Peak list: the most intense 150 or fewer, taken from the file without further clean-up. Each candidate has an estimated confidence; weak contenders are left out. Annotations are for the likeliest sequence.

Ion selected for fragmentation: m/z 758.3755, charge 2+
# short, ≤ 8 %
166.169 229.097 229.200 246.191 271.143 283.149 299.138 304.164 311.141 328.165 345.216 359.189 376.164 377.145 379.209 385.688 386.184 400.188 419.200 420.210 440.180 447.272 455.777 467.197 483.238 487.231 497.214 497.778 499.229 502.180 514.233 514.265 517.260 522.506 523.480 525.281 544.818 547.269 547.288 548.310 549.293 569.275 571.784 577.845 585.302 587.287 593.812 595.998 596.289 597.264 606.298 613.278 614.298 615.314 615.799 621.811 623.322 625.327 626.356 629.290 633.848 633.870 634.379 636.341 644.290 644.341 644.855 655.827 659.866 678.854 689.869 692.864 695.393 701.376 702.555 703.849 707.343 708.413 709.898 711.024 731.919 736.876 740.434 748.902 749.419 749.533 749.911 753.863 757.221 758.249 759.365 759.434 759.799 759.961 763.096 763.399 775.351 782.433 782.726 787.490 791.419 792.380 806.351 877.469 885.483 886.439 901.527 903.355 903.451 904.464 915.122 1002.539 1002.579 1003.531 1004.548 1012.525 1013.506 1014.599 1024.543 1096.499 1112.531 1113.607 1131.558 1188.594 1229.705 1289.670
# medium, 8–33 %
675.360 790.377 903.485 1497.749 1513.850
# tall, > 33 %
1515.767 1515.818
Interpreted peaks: y2 +ER at 304.164, y3 +D at 419.200, y4 +K at 547.288, y5 +Q at 675.360, y6 +D at 790.377, y7 +L at 903.451, y8 +V at 1002.539, y9 +E at 1131.558, y10 +G at 1188.594, y11^2 +V at 644.341, b2 +(cam)-GN at 229.097, b3 +V at 328.165, b5 +GE at 514.233, b10^2 at 549.293, y7-17 at 886.439, b3-17 at 311.141
Best candidate: (cam)-GNVGEVLDQKDER [40%]; or other [60%]

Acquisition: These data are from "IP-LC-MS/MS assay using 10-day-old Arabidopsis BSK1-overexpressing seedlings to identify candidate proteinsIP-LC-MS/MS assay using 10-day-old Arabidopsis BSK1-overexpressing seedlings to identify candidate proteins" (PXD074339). Biological source: Arabidopsis thaliana. Experimental condition: material: seedlings; time: 10 days; extract: anti-GFP immunoprecipitation. The proteins were cleaved with trypsin. Recorded with CID fragmentation (instrument: timsTOF Pro).